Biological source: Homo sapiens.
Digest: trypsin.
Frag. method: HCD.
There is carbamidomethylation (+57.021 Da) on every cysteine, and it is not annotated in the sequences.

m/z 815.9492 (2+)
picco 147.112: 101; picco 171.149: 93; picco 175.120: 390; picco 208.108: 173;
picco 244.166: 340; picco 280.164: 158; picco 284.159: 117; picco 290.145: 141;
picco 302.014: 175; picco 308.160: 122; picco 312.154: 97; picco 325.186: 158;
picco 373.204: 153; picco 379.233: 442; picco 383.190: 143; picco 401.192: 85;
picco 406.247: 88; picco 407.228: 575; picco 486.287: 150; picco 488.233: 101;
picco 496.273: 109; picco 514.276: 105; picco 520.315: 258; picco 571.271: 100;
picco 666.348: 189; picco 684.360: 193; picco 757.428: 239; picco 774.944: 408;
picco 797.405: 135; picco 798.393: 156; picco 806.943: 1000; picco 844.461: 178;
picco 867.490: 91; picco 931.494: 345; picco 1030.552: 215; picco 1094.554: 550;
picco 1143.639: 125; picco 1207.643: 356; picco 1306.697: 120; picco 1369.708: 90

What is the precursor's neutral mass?
1629.884 Da [(m/z − 1.00728) × 2].

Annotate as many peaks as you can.
147.112 [y1]; 244.166 [y2]; 757.428 [y7]; 844.461 [y8]; 931.494 [y9]; 1094.554 [y10]; 1207.643 [y11]; 1306.697 [y12]; 325.186 [b3]; 867.490 [y9-CH4SO]; 1030.552 [y10-CH4SO]; 1143.639 [y11-CH4SO]; 208.108 [b2-H2O]; 308.160 [b3-NH3]; 406.247 [b4-H2O]; 407.228 [b4-NH3]; 520.315 [b5-NH3]; 1369.708 [b13-H2O]; 806.943 [parent-H2O^2+]

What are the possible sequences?
QPVVIYSSPGVM(+15.99)LPK, very high